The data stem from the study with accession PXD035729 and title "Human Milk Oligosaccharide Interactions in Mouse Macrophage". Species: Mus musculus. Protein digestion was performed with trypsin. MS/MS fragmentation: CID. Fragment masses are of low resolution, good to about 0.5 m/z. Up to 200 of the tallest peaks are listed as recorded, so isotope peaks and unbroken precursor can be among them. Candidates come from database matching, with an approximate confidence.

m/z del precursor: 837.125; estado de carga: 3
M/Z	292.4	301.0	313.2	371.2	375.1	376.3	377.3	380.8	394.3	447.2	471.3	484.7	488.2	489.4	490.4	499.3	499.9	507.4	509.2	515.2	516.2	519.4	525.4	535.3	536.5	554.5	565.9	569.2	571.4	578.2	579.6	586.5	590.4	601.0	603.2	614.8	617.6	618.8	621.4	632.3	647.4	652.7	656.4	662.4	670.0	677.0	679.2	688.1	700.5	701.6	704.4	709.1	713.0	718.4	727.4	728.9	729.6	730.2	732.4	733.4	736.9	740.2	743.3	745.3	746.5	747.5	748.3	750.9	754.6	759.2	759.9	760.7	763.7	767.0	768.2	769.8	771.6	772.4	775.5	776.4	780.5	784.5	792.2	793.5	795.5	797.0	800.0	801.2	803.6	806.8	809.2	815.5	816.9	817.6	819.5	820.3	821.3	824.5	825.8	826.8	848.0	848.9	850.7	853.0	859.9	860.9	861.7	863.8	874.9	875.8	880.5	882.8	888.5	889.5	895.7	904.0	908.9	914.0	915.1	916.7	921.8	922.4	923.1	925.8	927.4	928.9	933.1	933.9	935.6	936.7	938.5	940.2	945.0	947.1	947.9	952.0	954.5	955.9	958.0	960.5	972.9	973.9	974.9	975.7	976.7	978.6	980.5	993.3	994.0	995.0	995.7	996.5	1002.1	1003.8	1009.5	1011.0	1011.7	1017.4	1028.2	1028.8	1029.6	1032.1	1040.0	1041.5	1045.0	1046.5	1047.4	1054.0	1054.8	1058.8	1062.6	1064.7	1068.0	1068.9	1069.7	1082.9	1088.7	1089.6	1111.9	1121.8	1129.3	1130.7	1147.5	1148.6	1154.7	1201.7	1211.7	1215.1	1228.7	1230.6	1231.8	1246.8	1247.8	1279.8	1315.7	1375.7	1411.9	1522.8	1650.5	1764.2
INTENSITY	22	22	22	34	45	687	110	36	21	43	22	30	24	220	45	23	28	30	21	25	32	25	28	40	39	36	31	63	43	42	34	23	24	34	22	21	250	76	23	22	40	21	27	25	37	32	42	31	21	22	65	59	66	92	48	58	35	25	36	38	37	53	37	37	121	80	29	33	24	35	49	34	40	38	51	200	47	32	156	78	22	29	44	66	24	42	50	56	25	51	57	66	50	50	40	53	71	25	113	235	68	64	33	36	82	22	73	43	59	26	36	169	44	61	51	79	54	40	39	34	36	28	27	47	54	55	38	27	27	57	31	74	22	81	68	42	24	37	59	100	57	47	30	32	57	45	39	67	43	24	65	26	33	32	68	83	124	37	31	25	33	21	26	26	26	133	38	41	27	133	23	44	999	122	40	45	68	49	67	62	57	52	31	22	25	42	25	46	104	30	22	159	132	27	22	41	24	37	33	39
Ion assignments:
376.3 y1 +K[+229.1629]
489.4 y2 +I
617.6 y3 +Q
746.5 y4 +E
820.3 b8
1046.5 b10 +IL
1147.5 b11 +T
769.8 b14++ +VQY
825.8 b15++ +L
882.8 b16++ +L
947.1 b17++ +E
1011.0 b18++ +Q
1068.0 b19++ +I
1228.7 b12-H2O
1058.8 b19-H2O++
1246.8 b12 or y8-NH3
377.3 y1 M+1
490.4 y2 M+1
1047.4 b10 M+1
1148.6 b11 M+1
Putative peptide: TTGSTENEILTVQYLLEQIK[+229.1629] (confidence 0.90)
Share of listed intensity explained: 32% | Backbone bonds with an ion: 9 of 19 | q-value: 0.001 | From protein: Endoplasmic reticulum metallopeptidase 1 (Ermp1, Q3UVK0) | Residues: 120-139 | Protein's organism: Mus musculus | Measured neutral mass: 2508.353 Da | Order not fixed by the main ion series: T1-E8, V12-Y14